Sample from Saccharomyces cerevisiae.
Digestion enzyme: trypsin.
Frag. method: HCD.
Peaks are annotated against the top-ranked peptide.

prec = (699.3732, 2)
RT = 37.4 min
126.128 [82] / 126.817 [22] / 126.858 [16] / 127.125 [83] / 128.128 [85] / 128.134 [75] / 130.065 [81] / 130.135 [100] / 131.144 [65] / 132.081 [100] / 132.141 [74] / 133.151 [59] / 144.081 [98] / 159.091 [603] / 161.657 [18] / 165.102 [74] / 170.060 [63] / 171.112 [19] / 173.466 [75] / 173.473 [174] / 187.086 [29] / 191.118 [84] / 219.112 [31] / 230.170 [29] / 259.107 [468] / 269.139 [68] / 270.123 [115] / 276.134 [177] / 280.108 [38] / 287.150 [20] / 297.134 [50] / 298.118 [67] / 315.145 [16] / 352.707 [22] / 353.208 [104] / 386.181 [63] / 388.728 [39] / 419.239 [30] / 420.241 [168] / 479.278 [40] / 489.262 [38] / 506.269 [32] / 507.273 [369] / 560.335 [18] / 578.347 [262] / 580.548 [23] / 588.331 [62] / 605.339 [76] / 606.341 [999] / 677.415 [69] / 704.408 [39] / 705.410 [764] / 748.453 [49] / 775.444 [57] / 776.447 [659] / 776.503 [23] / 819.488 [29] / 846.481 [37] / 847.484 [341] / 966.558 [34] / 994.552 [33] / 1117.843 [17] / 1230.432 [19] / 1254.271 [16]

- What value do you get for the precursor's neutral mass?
  1396.732 Da; that is (m/z − 1.00728) times 2.

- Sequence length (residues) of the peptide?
  10 residues.

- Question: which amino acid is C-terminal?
  A, that is, alanine.

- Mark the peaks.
  y2 +WA at 276.134, b1 +[+304.2054]-D at 420.241, b2 +S at 507.273, b3 +V at 606.341, b4 +V at 705.410, b5 +A at 776.447, b6 +A at 847.484, b7 +F at 994.552, y3-18 at 386.181, b2-18 at 489.262, b3-18 at 588.331, a2 at 479.278, a3 at 578.347, a4 at 677.415, a5 at 748.453, a6 at 819.488, a7 at 966.558, int VA at 171.112, int AF-28 at 191.118, int AF at 219.112, int QW-28 at 287.150, int QW at 315.145, immonium W at 159.091

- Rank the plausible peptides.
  {"[+304.2054]-DSVVAAFQWA": 0.99}